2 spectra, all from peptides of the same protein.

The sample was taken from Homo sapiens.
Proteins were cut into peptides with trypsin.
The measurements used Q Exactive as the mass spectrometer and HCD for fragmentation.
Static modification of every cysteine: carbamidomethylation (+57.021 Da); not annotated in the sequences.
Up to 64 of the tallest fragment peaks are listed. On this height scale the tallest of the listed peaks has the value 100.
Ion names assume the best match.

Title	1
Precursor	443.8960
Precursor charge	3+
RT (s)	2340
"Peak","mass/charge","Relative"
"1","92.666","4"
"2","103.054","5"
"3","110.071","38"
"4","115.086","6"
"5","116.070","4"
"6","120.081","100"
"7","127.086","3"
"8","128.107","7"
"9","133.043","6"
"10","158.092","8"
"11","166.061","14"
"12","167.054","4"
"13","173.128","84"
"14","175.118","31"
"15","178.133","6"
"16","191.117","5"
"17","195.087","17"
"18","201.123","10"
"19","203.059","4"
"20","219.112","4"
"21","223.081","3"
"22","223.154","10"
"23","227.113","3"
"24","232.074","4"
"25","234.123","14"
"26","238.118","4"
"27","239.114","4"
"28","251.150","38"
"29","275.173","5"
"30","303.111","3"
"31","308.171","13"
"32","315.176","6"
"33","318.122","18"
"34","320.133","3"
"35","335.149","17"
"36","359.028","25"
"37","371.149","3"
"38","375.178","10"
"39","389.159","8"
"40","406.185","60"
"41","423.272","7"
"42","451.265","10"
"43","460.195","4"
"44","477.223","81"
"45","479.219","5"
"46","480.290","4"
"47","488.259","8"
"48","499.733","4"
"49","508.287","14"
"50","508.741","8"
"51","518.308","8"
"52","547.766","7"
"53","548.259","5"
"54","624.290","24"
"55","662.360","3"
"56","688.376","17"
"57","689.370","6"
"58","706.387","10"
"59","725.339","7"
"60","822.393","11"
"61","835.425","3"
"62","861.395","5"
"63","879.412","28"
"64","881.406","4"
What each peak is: 175.118 y1 +R; 335.149 y2 +C; 406.185 y3 +A; 477.223 y4 +A; 239.114 y4 2+; 624.290 y5 +F; 725.339 y6 +T; 822.393 y7 +P; 879.412 y8 +G; 508.741 y9 2+ +H; 201.123 b2 +SI; 451.265 b4 +LH; 508.287 b5 +G; 706.387 b7 +PT; 158.092 y1-NH3; 318.122 y2-NH3; 389.159 y3-NH3; 460.195 y4-NH3; 861.395 y8-H2O; 499.733 y9-H2O 2+; 688.376 b7-H2O; 173.128 a2; 423.272 a4; 480.290 a5; 191.117 internal-FA-CO; 195.087 internal-HG; 219.112 internal-FA; 223.154 internal-LH-CO; 232.074 internal-AC; 251.150 internal-LH; 303.111 internal-AAC; 308.171 internal-LHG; 110.071 imm(H); 120.081 imm(F); 133.043 imm(C(cam))
Assignment: SILHGPTFAACR, probability 99%

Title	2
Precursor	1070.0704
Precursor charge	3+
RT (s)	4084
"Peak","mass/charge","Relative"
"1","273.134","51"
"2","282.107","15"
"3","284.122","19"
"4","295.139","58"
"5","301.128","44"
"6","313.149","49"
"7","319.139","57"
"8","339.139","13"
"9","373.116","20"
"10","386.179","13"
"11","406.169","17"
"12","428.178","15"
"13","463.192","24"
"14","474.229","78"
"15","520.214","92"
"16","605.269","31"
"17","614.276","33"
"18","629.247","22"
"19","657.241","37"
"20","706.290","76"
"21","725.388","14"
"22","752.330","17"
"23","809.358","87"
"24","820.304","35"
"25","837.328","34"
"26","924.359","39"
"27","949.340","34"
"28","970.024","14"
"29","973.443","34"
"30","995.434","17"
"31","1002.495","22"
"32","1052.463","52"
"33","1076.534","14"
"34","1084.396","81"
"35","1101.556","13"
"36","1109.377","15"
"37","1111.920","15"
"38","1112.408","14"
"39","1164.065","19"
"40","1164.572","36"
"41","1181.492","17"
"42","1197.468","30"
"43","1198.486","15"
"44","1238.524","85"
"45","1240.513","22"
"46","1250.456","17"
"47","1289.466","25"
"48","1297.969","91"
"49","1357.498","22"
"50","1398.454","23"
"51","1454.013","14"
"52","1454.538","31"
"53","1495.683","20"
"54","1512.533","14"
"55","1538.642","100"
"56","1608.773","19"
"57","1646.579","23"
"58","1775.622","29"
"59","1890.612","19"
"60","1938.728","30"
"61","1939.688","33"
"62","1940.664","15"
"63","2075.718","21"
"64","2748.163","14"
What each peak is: 319.139 y2 +HY; 406.169 y3 +S; 463.192 y4 +G; 520.214 y5 +G; 706.290 y6 +W; 837.328 y7 +M; 924.359 y8 +S; 1084.396 y9 +C; 1197.468 y10 +I; 1357.498 y11 +C; 1646.579 y13 +CE; 1775.622 y14 +E; 1938.728 y15 +Y; 2075.718 y16 +H; 1111.920 y17 2+ +F; 1297.969 y20 2+ +PCD; 1454.013 y23 2+ +PSQ; 614.276 b6; 301.128 y2-H2O; 284.122 b3-H2O; 295.139 internal-PSQ-H2O; 313.149 internal-PSQ; 339.139 internal-GGSH; 373.116 internal-PCD; 428.178 internal-DPSQ; 657.241 internal-PCDFH; 820.304 internal-PCDFHY
Assignment: VSDPSQPCDFHYECECICSMWGGSHY, probability 99%

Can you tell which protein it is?
Mucin-5B (MUC5B, Q9HC84).